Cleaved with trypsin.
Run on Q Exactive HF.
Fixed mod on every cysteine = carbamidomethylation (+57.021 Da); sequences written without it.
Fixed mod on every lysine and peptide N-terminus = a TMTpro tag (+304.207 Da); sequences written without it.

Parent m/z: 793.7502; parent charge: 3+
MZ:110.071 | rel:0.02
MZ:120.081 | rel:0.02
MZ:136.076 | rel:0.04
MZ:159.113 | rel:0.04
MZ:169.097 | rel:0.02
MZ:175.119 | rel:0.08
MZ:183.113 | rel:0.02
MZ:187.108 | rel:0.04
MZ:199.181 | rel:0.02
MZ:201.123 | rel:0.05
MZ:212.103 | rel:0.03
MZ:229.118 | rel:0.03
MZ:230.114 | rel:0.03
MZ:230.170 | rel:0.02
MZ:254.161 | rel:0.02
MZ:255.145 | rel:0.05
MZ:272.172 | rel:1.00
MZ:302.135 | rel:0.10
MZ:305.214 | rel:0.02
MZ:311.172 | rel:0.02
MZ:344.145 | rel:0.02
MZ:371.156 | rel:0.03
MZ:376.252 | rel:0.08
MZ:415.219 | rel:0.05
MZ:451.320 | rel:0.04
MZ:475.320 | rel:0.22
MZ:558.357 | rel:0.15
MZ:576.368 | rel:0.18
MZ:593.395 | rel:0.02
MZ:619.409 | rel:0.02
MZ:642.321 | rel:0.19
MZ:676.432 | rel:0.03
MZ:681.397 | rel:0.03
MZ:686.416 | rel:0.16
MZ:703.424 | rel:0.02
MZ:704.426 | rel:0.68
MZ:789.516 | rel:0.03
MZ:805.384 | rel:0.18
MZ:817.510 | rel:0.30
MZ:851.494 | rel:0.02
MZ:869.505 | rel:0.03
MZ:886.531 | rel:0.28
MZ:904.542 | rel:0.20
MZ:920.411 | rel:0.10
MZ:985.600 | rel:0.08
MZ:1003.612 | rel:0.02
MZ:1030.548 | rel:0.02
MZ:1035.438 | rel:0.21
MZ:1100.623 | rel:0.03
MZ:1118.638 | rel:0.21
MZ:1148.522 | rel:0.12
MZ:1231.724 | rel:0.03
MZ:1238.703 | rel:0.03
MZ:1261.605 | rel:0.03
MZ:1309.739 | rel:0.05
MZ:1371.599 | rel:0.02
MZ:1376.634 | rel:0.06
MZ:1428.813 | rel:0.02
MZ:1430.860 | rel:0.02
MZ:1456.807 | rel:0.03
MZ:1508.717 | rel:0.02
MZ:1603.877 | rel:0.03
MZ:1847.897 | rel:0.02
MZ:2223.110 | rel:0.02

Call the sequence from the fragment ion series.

Charge 3+ and m/z 793.7502 put the neutral mass of the precursor at 2378.229 Da.

y series, read from the C-terminus, starting from water plus a proton (19.018):
y1 175.119: +156.101 = R
y2 272.172: +97.053 = P
y ion 642.321: +370.149 = an unresolved gap
y ion 805.384: +163.063 = Y
y ion 920.411: +115.027 = D
y ion 1035.438: +115.027 = D
y ion 1148.522: +113.084 = L/I
y ion 1261.605: +113.083 = L/I
y ion 1376.634: +115.029 = D
Step from the last y ion to MH+: 1002.60 = an unresolved gap

We read the b series from the N-terminus, starting from a proton (1.007):
b1 376.252: +375.245 = A with the terminal +304.21
b2 475.320: +99.068 = V
b3 576.368: +101.048 = T
b4 704.426: +128.058 = Q
b5 817.510: +113.084 = L/I
b6 904.542: +87.032 = S
b7 1003.612: +99.070 = V
b8 1118.638: +115.026 = D
b9 1231.724: +113.086 = L/I

Sequence with mass gaps: AVTQLSVDLLDDY(370.149 Da)PR. L stands for leucine or isoleucine, which have the same mass.

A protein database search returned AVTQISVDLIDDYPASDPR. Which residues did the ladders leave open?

370.149: PASD, 370.149 by calculation
Peptide mass: 2378.229 Da (calculated).

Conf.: confident, 99%
Annotated peaks: 175.12 y1 +R; 272.17 y2 +P; 642.32 y6; 805.38 y7 +Y; 920.41 y8 +D; 1035.44 y9 +D; 1148.52 y10 +I; 1261.61 y11 +L; 1376.63 y12 +D; 376.25 b1 +A; 475.32 b2 +V; 576.37 b3 +T; 704.43 b4 +Q; 817.51 b5 +I; 904.54 b6 +S; 1003.61 b7 +V; 1118.64 b8 +D; 1231.72 b9 +L; 254.16 y2-H2O; 255.15 y2-NH3; 558.36 b3-H2O; 686.42 b4-H2O; 886.53 b6-H2O; 985.60 b7-H2O; 1100.62 b8-H2O; 676.43 a4; 789.52 a5; 159.11 int(SV-CO); 169.10 int(PA); 183.11 int(VT-H2O); 187.11 int(SV); 201.12 int(VT); 212.10 int(TQ-H2O); 229.12 int(DL); 230.11 int(TQ); 302.14 int(SVD); 344.15 int(IDD); 371.16 int(PASD); 415.22 int(ISVD); 136.08 imm(Y); 305.21 whole tag